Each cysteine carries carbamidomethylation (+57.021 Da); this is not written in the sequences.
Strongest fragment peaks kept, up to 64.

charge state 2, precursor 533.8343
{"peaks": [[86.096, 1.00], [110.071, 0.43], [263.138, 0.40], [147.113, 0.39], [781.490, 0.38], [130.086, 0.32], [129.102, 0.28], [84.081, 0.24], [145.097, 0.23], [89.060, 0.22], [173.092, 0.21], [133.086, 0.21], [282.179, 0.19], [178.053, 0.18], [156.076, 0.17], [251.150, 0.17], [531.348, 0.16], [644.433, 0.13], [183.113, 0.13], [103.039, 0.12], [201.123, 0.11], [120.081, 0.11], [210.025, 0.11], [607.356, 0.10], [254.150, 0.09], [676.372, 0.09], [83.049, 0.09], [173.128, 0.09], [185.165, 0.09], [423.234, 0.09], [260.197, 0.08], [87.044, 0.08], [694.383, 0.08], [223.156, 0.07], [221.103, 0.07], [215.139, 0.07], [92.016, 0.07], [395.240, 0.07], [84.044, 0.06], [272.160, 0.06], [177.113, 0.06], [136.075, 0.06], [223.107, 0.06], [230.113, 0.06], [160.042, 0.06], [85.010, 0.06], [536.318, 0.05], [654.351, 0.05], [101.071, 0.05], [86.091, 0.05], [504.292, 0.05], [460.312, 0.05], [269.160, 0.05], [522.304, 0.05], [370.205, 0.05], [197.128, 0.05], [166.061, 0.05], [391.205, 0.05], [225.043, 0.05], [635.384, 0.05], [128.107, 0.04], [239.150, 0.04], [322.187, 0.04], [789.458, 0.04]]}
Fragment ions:
* 84.081 = Imm-K-17
* 86.096 = Imm-L/I
* 110.071 = Imm-H
* 129.102 = y_1-18
* 130.086 = y_1-17
* 145.097 = a_2
* 147.113 = y_1
* 173.092 = b_2
* 173.128 = int. SL-28
* 183.113 = int. SL-18
* 201.123 = int. SL
* 223.156 = int. LH-28
* 251.150 = int. LH
* 254.150 = int. LAS-18
* 260.197 = y_2
* 272.160 = int. LAS
* 322.187 = int. ALH
* 395.240 = a_4
* 423.234 = b_4
* 460.312 = y_4
* 531.348 = y_5
* 536.318 = b_5
* 607.356 = b_6
* 644.433 = y_6
* 676.372 = b_7-18
* 694.383 = b_7
* 781.490 = y_7
* 789.458 = b_8-18
Call: TALHLASLIK
Certainty: confident, 99%
PTMs: none
Precursor mass error: -0.5 ppm
Bond coverage: 8 of 9
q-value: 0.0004
Protein match: Aldehyde dehydrogenase 1A1 (Aldh1a1, P24549)
Position in protein: 201-210
Organism: Mus musculus

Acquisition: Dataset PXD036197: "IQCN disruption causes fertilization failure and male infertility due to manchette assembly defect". The sample analysed here came from Mus musculus. Sample conditions: strain: C57BL/6J; material: testis; time: 8 weeks of age; extract: calmodulin immunoprecipitation eluate. Digestion: trypsin. Acquired on Q Exactive HF. These are deconvoluted peaks, so an ion of higher charge, the precursor included, can appear at its 1+ m/z.